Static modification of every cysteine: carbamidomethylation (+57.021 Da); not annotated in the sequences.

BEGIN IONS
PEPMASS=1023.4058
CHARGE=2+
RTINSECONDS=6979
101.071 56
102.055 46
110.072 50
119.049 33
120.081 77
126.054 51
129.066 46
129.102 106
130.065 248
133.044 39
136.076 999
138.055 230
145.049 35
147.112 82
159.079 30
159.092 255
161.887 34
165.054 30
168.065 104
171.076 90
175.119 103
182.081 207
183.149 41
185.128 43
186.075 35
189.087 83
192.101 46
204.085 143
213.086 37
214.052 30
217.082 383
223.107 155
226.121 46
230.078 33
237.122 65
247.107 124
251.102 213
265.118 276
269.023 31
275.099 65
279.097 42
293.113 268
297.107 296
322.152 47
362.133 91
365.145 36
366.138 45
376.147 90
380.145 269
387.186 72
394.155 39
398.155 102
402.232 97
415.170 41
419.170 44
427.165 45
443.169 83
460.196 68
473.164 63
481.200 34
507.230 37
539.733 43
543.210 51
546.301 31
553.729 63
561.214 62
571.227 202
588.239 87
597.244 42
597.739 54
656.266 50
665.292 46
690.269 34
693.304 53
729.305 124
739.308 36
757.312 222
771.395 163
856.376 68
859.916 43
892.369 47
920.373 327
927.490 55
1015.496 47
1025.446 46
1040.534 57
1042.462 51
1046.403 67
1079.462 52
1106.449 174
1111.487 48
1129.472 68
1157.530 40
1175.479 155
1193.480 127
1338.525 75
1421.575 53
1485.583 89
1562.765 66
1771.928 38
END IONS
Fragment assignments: Q immonium at 101.071 | E immonium at 102.055 | H immonium at 110.072 | Y immonium at 136.076 | W immonium at 159.092 | y1 at 182.081 | internal TD-CO at 189.087 | internal TD at 217.082 | internal SY-CO at 223.107 | internal YT-CO at 237.122 | internal YT-H2O at 247.107 | internal SY at 251.102 | internal YT at 265.118 | y2-H2O at 279.097 | internal YE at 293.113 | y2 at 297.107 | y3-H2O at 380.145 | y3 at 398.155 | b4 at 443.169 | b5-CH4SO at 507.230 | y4-H2O at 543.210 | b8^2 at 553.729 | y4 at 561.214 | b5 at 571.227 | b9-H2O^2 at 588.239 | b9^2 at 597.244 | b6 at 757.312 | b7-CH4SO at 856.376 | a7 at 892.369 | b7 at 920.373 | b8 at 1106.449 | b9-H2O at 1175.479 | b9 at 1193.480 | b10-H2O at 1338.525 | b11 at 1485.583
Assignment: TM(+15.99)GHQWYWSYEYTDY
Chance of being right: 0.95
Chemical formula: C96H116N20O29S | Monoisotopic mass: 2044.7938 Da | Mass error: +1.6 ppm | Bonds covered: 10 of 14 | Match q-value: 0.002 | Neutral mass: 2044.797 Da | Order not shown by the fragments: T1-H4, Y10-E11

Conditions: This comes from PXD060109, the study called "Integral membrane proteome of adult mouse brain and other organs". Source organism: Mus musculus. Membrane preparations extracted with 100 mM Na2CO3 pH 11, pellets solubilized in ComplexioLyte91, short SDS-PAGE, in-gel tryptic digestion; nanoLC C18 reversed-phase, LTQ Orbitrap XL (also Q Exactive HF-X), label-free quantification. Recorded for this sample: genotype: wild type; material: spleen; extract: integral membrane fraction (carbonate-extracted); time: adult. Protease: trypsin.